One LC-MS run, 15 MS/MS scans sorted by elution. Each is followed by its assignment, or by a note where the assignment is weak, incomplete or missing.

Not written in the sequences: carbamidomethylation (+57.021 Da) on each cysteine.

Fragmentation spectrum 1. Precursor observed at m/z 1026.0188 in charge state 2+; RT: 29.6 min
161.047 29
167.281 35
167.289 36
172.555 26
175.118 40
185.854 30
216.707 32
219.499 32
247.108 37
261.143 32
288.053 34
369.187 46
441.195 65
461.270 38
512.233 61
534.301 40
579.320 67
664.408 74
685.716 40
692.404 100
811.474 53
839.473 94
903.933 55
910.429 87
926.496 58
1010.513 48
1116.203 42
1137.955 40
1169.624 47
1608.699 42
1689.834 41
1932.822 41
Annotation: b_6 (692.40), b_7 (839.47), a_6 (664.41), b_5 (579.32), b_8 (926.50), a_7 (811.47), b_10 (1169.62), b_3 (369.19), y_4 (461.27)
Interpretation: [+26.0157]-RGEPIIFSKDEEYTNVK (doubtful)

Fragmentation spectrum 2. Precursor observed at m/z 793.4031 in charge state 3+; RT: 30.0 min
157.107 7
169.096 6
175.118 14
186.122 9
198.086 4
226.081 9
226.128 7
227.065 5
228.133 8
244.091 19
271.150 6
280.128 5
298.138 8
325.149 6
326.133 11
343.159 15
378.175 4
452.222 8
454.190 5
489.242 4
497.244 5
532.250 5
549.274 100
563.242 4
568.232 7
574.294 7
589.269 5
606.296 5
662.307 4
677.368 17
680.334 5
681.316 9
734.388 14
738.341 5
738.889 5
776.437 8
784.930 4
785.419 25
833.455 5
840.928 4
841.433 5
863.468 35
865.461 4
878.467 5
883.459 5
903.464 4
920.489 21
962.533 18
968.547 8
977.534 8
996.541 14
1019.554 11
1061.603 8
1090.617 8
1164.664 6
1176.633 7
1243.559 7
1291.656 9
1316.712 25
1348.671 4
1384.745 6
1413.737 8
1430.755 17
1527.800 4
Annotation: -
Interpretation: unidentified

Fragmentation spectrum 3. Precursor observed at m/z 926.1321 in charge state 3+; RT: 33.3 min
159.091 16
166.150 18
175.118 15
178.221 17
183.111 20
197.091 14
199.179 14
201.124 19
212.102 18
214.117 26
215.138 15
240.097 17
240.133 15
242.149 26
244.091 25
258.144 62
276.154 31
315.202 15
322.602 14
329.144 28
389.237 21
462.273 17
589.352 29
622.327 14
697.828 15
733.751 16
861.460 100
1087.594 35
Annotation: y_2-H2O (258.14), y_9 (1087.59), y_2 (276.15), y_5 (589.35), b_3 (329.14), b_2 (214.12), y_3 (389.24), b_2-NH3 (197.09)
Interpretation: VNDQM[+15.9949]TETERN[+0.9840]KIIQQEISLIEK (leaning); VNDQ[+0.9840]M[+15.9949]TETERNKIIQQEISLIEK (doubtful)
Species: Flavobacterium johnsoniae

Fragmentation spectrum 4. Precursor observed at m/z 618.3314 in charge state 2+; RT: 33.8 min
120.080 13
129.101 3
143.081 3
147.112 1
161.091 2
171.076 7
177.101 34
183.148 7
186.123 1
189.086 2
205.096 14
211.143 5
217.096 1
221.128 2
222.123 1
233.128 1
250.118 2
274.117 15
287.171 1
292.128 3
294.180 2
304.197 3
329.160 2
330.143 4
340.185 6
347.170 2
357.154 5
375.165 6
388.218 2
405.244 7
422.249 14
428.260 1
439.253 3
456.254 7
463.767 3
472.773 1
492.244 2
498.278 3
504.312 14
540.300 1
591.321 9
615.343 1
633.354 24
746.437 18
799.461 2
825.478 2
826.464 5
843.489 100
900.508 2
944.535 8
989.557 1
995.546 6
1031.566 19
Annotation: y_7 (843.49), a_2 (177.10), y_5 (633.35), y_9 (1031.57), y_6 (746.44), b_3-H2O (274.12), y_4 (504.31), y_7^2 (422.25), b_2 (205.10), imm. F (120.08), y_8 (944.54), PL-CO internal (183.15), ST-H2O internal (171.08), y_3 (405.24), PLE internal (340.19), b_4-H2O (375.17), y_7-NH3 (826.46), PL internal (211.14), b_3 (292.13), y_8-H2O^2 (463.77), y_2 (304.20), PLEV internal (439.25), ST-CO internal (161.09), y_7-H2O (825.48), y_3-NH3 (388.22), ST internal (189.09), y_1-NH3 (186.12), y_2-NH3 (287.17), y_8^2 (472.77), PLEVT internal (540.30), y_5-H2O (615.34)
Interpretation: GFSTPLEVTTR[+28.0313] (fairly confident)
Mods: dimethylation on R11; Share of listed intensity explained: 84%; Backbone bonds with an ion: 8 of 10; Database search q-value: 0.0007; Species: Flavobacterium johnsoniae

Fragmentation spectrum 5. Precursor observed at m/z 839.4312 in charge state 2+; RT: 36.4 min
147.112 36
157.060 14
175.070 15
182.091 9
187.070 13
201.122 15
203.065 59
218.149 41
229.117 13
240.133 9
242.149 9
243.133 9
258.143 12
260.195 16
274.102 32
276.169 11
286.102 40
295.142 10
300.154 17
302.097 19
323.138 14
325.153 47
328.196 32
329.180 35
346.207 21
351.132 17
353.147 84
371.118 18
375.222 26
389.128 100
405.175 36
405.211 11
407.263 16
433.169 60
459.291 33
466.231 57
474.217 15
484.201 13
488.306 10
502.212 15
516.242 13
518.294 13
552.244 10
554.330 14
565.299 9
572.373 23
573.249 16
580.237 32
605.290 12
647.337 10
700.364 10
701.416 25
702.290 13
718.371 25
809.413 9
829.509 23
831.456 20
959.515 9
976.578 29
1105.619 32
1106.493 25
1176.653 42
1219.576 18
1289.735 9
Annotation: b_4 (389.13), b_2 (203.07), y_10 (1176.65), y_2 (218.15), y_1 (147.11), y_3-NH3 (329.18), y_4 (459.29), y_9 (1105.62), y_3-H2O (328.20), b_3 (274.10), y_8 (976.58), y_6 (701.42), b_10 (1106.49), y_7 (829.51), y_5 (572.37), y_3 (346.21), DAD internal (302.10), b_11 (1219.58), b_4-H2O (371.12), ADL internal (300.15), b_6 (573.25), a_5 (474.22), y_2-NH3 (201.12), b_5 (502.21), a_2 (175.07), DA internal (187.07), b_5-H2O (484.20), DL internal (229.12), FKEI internal (518.29), b_7 (702.29), KE internal (258.14), EFK internal (405.21), FK internal (276.17), KE-H2O internal (240.13), y_11 (1289.74), EI internal (243.13), IQ internal (242.15)
Interpretation: SDADLAEFKEIIQAK (confident)
Mods: none; Share of listed intensity explained: 58%; Backbone bonds with an ion: 13 of 14; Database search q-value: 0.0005; Species: Flavobacterium johnsoniae

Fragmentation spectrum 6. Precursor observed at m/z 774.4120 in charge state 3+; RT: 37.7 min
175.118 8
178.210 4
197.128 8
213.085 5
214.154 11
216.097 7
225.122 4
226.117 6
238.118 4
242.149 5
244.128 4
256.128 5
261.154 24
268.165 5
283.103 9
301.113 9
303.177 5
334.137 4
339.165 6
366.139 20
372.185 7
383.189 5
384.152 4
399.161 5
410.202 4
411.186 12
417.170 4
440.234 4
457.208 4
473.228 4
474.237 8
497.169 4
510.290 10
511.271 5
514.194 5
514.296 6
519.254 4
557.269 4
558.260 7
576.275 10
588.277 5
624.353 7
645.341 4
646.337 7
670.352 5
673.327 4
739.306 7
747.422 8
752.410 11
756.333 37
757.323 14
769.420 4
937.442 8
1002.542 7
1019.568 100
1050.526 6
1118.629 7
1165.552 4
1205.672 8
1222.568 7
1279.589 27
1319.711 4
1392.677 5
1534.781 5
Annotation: y_10 (1019.57), b_4-NH3 (411.19), a_2 (214.15), y_7 (752.41), y_10^2 (510.29), VP internal (197.13), y_1 (175.12), y_12 (1205.67), SQ internal (216.10), y_6 (624.35), b_5-NH3 (558.26), y_10-NH3 (1002.54), y_11 (1118.63), b_3-H2O (339.17), y_5 (511.27), y_3 (303.18), b_2 (242.15), y_15 (1534.78), PGI internal (268.17), b_6-H2O (670.35), y_4 (440.23), b_7-H2O (769.42), b_2-NH3 (225.12), b_5-H2O (557.27), y_13 (1319.71), b_4-H2O (410.20), N[+0.9840]AF internal (334.14), SQNS internal (417.17)
Interpretation: QIN[+0.9840]AFIVSQNSVPGIQLAHAGR (fairly confident)
Mods: deamidation on N3; Share of listed intensity explained: 47%; Backbone bonds with an ion: 12 of 21; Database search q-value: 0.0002; Species: Flavobacterium johnsoniae

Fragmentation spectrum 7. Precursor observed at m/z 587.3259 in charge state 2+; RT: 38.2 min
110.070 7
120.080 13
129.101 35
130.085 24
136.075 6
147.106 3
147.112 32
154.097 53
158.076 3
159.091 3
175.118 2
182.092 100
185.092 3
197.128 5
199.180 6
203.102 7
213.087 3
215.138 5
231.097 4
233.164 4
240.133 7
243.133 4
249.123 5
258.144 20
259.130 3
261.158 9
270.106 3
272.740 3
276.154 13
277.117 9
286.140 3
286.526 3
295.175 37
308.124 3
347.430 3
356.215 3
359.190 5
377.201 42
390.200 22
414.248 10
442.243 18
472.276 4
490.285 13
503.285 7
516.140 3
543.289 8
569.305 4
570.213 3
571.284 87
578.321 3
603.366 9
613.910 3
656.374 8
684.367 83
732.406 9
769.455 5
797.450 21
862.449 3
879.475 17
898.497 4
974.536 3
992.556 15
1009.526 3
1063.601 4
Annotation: -
Interpretation: unidentified

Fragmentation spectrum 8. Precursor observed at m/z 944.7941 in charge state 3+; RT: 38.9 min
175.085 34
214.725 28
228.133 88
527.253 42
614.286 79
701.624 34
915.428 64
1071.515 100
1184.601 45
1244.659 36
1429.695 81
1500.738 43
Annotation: y_10 (1071.52), b_2 (228.13), y_14 (1429.70), y_6 (614.29), y_8 (915.43), y_11 (1184.60), y_15 (1500.74), y_5 (527.25)
Interpretation: VQENNSVM[+15.9949]LSTLAGSTLGVW[+15.9949]VSHGEGK (tentative)

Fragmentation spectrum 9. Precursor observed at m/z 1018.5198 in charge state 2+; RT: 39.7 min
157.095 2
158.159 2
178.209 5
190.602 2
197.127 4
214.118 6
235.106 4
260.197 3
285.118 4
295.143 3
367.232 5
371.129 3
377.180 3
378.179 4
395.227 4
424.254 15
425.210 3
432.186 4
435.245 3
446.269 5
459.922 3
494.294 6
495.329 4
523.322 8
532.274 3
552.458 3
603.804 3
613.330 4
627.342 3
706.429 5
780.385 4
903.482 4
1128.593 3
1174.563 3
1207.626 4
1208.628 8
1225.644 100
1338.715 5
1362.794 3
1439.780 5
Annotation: y_11 (1225.64), y_11-NH3 (1208.63), y_4 (446.27), y_13 (1439.78), y_8 (903.48), b_5-H2O (432.19), b_4-H2O (285.12), y_11-H2O (1207.63), y_11^2 (613.33), SF internal (235.11), FF internal (295.14), y_10 (1128.59)
Interpretation: SAGSFFTIPPQTQVEIASR (fairly confident)
Mods: none; Share of listed intensity explained: 56%; Backbone bonds with an ion: 5 of 18; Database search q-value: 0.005; Species: Flavobacterium johnsoniae

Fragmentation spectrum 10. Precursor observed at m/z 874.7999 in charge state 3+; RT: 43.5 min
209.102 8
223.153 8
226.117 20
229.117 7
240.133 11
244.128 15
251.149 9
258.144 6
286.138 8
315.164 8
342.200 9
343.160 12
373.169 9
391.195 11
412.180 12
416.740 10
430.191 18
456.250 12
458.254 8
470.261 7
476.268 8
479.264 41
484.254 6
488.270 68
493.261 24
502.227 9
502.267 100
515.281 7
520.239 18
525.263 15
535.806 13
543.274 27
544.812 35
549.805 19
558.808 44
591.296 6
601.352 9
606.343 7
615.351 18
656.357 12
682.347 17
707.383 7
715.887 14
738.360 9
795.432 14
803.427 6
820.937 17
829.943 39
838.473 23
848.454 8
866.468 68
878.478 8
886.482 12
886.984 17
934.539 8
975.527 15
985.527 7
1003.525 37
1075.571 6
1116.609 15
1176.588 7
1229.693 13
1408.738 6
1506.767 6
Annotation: b_8^2 (502.27), b_7 (866.47), b_9^2 (558.81), b_15^2 (829.94), b_8 (1003.53), b_8-H2O^2 (493.26), a_7 (838.47), b_9-H2O^2 (549.81), FDKE internal (520.24), b_10^2 (615.35), b_5 (682.35), b_16^2 13C (886.98), b_15-H2O^2 (820.94), DK internal (244.13), b_9 (1116.61), a_8 (975.53), b_13^2 (715.89), b_6 (795.43), b_10 (1229.69), b_3 (456.25), GGLD internal (343.16), b_16^2 (886.48), FDK internal (391.20), KE-H2O internal (240.13), LDL internal (342.20), HL internal (251.15), y_6 (738.36), DKE internal (373.17), y_4 (476.27), b_7-H2O (848.45), GLD internal (286.14), ISGG internal (315.16), HL-CO internal (223.15), y_4-H2O (458.25), AH internal (209.10), b_10-H2O^2 (606.34), LD internal (229.12), y_20-NH3^2 (1075.57), KE internal (258.14), y_5 (591.30)
Interpretation: [+42.0106]-EKRPEIAHLISGGLDLIFDKETV (tentative)

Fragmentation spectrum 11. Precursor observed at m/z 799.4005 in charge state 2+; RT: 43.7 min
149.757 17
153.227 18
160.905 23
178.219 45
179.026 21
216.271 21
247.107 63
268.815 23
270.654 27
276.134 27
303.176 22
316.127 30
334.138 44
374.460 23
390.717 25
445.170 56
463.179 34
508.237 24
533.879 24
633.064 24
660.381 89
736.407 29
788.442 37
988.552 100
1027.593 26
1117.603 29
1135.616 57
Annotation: y_8 (988.55), y_5 (660.38), b_2 (247.11), y_9 (1135.62), b_4-H2O (445.17), b_3 (334.14), y_6 (788.44), b_4 (463.18), b_3-H2O (316.13), y_9-H2O (1117.60), FQ internal (276.13), y_2 (303.18)
Interpretation: [+26.0157]-YGSEFSIQPIFQR (fairly confident)
Mods: an acetaldehyde adduct on the N-terminus; Share of listed intensity explained: 61%; Backbone bonds with an ion: 7 of 12; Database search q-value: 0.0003; Species: Flavobacterium johnsoniae

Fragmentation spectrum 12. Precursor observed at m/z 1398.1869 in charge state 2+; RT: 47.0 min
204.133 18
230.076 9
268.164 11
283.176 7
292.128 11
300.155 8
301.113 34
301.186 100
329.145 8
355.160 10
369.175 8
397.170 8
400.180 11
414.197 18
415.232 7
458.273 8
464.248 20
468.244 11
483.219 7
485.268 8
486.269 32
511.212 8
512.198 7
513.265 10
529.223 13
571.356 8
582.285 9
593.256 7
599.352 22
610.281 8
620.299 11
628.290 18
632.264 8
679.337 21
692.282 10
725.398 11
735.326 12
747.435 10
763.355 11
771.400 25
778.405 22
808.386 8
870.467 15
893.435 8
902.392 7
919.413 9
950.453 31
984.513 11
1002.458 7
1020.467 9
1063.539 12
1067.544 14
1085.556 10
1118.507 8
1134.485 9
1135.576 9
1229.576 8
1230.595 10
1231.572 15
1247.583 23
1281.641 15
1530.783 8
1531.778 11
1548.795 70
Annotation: y_3 (301.19), y_15 (1548.80), N[+0.9840]NA internal (301.11), PGIFA internal (486.27), y_9 (950.45), b_11 (1247.58), y_7 (778.41), PGIFAI internal (599.35), y_6 (679.34), y_4 (464.25), y_2 (204.13), N[+0.9840]NAL internal (414.20), b_6 (628.29), y_12 (1281.64), y_10 (1063.54), YQ internal (292.13), y_15-NH3 (1531.78), IPG internal (268.16), b_4 (400.18), b_5 (513.27), N[+0.9840]N internal (230.08), b_8 (919.41), b_9 (1020.47), y_15-H2O (1530.78), b_3 (329.15), a_5 (485.27), ALD internal (300.16), y_8 (893.44), b_6-H2O (610.28), b_11-H2O (1229.58), b_8-NH3 (902.39), y_3-H2O (283.18), PGIF internal (415.23)
Interpretation: VN[+0.9840]NALDYQTNIPGIFAIGDVNTYPGK (tentative); VNN[+0.9840]ALDYQTNIPGIFAIGDVNTYPGK (tentative)
Same sequence; the site is what is uncertain.
Species: Flavobacterium johnsoniae

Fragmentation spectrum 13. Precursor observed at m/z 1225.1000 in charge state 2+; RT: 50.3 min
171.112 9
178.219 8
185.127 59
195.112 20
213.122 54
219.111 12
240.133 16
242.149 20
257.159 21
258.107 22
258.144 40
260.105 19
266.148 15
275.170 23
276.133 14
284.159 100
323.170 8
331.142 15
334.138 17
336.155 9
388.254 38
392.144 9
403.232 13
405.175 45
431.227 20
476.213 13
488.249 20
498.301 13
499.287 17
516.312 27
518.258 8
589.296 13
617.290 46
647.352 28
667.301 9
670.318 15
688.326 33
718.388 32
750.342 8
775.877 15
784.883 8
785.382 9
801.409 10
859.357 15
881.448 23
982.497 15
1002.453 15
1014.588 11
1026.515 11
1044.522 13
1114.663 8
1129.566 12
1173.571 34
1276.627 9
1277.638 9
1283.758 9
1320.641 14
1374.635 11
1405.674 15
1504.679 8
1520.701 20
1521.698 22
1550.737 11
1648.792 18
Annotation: b_3 (284.16), a_2 (185.13), b_2 (213.12), b_6 (617.29), AFGE internal (405.18), y_2-NH3 (258.14), y_3 (388.25), b_11 (1173.57), b_7 (688.33), y_6 (718.39), y_5 (647.35), y_4 (516.31), y_7 (881.45), y_2 (275.17), GEA internal (258.11), y_12 13C (1521.70), y_2-H2O (257.16), b_5 (488.25), b_2-H2O (195.11), b_4 (431.23), QL internal (242.15), y_12 (1520.70), MQ internal (260.11), y_13 (1648.79), y_4-NH3 (499.29), FGE internal (334.14), b_14-H2O^2 (775.88), y_8 (982.50), b_3-H2O (266.15), b_7-H2O (670.32), AMQ internal (331.14), y_11 (1405.67), AFG internal (276.13), b_12 (1320.64), y_4-H2O (498.30), b_10 (1044.52), a_4 (403.23), a_6 (589.30), y_9 (1129.57), AF internal (219.11), b_10-H2O (1026.52), b_14-H2O (1550.74), b_8 (801.41), y_10 13C (1277.64), y_10 (1276.63), b_14^2 13C (785.38), VA internal (171.11), DEF internal (392.14), TYA internal (336.16), b_14^2 (784.88)
Interpretation: [+42.0106]-AVAFGEALKDEFFTYAMQLQK (fairly confident)
Mods: acetylation on the N-terminus; Share of listed intensity explained: 88%; Backbone bonds with an ion: 18 of 20; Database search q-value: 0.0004; Species: Flavobacterium johnsoniae

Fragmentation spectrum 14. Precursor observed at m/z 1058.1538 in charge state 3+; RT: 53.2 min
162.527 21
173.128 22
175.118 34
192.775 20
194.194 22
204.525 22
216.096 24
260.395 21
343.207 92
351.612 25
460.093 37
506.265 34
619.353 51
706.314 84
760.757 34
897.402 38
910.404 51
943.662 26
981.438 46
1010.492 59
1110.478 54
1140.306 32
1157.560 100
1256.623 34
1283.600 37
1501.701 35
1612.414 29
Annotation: y_9 (1157.56), y_3 (343.21), b_6 (706.31), y_8 (1010.49), b_10 (1110.48), b_8 (910.40), y_5 (619.35), b_9 (981.44), y_7 (897.40), y_1 (175.12), y_4 (506.27), y_10 (1256.62), SQ internal (216.10)
Interpretation: TRDFADGFAESLSQFDEVFLM[+31.9898]DIYPAR (doubtful)

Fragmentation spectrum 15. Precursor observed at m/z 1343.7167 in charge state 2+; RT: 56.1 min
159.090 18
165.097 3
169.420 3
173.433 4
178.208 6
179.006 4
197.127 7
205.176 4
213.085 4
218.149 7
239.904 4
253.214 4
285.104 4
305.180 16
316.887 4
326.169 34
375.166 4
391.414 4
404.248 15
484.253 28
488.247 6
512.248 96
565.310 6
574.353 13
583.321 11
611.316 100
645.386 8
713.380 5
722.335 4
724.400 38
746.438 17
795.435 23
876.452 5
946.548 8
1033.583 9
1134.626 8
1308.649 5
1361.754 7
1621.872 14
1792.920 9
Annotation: b_5 (611.32), b_4 (512.25), b_6 (724.40), b_3 (326.17), a_4 (484.25), b_7 (795.44), imm. W (159.09), y_8 (746.44), y_3 (305.18), y_4 (404.25), y_16 (1621.87), y_6 (574.35), a_5 (583.32), y_18 (1792.92), y_11 (1033.58), y_7 (645.39), y_10 (946.55), y_12 (1134.63), y_14 (1361.75), y_2 (218.15), b_2 (197.13), PYNL internal (488.25), b_12-NH3 (1308.65), NPY internal (375.17)
Interpretation: [+26.0157]-IGEWVLAVGNPYNLTSTVTAGIVSAK (fairly confident)
Mods: an acetaldehyde adduct on the N-terminus; Share of listed intensity explained: 88%; Backbone bonds with an ion: 18 of 25; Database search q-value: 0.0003; Species: Flavobacterium johnsoniae

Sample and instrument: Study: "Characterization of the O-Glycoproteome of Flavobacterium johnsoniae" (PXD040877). Species of origin: Flavobacterium johnsoniae UW101. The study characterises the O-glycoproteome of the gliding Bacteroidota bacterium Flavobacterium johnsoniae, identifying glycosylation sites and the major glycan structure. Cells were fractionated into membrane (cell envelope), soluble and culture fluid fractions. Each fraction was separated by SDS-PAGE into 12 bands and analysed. Sample conditions: strain: UW101; material: soluble fraction; extract: SDS-PAGE gel bands, trypsin digest. The peptides result from digestion with trypsin. Acquired on Orbitrap Fusion Lumos.